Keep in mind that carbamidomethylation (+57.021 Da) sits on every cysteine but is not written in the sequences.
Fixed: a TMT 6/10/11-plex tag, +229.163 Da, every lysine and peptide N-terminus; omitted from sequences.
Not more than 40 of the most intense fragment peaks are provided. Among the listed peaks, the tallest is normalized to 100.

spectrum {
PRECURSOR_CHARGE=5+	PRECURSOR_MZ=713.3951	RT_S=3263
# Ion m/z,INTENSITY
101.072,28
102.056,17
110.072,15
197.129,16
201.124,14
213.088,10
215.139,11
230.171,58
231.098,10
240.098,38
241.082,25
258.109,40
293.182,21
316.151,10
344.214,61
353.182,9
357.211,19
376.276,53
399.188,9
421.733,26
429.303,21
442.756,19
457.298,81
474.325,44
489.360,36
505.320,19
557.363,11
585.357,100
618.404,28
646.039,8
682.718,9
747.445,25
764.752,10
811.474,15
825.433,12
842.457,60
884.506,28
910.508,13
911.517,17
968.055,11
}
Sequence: NLQQEISDLTEQIAEGGKH(+15.99)IHELEK (medium)
Neutral mass: 3561.939 Da
Annotation:
  376.276 y1
  505.320 y2
  618.404 y3
  747.445 y4
  884.506 y5
  442.756 y5++
  811.474 y10++
  911.517 y12++
  968.055 y13++
  344.214 b1
  457.298 b2
  585.357 b3
  842.457 b5
  825.433 b5-NH3
  429.303 a2
  557.363 a3
  197.129 int(LT-H2O)
  201.124 int(IS)
  213.088 int(TE-H2O)
  215.139 int(LT)
  231.098 int(TE)
  240.098 int(QE-H2O)
  258.109 int(QE)
  316.151 int(ISD)
  101.072 imm(Q)
  102.056 imm(E)
  110.072 imm(H)
  230.171 intact tag

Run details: Sample from Mus musculus. Peptides were generated by digestion with trypsin. Instrument: Q Exactive, HCD.